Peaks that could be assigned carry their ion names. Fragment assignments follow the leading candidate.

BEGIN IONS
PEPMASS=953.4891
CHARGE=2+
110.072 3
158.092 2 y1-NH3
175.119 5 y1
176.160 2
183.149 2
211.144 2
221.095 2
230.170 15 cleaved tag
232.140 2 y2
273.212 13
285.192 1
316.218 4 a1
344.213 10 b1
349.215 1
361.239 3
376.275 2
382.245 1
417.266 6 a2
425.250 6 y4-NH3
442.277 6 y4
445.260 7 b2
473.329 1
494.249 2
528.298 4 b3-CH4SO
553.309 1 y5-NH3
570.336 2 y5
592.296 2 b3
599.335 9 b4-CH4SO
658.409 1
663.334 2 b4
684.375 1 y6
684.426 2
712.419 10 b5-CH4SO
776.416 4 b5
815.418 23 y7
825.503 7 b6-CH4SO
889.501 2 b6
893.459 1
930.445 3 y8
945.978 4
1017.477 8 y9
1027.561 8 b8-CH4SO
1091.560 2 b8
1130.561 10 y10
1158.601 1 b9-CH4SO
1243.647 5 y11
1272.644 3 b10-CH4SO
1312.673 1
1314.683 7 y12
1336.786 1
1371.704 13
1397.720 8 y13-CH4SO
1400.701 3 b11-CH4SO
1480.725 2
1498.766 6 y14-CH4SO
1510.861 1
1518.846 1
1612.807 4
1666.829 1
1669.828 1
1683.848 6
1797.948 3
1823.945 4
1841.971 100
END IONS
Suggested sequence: [TMT6plex]-NTM[Oxidation]AIISDMNQPLGR
ID confidence: 0.99
Close rivals: none close
Elemental formula: C76[13C]4H137N22[15N]O26S2 | Calculated mass: 1904.9651 Da | Mass error: -0.8 ppm | Backbone bonds with an ion: 13 of 14 | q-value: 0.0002 | Precursor neutral mass: 1904.964 Da

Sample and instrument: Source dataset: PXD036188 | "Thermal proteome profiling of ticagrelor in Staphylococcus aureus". Taxon: Staphylococcus aureus. Recorded for this sample: tmt mix: ticagrelor doses and temperatures (2D thermal proteome profiling). The sample was digested using trypsin. MS/MS acquired on Q Exactive.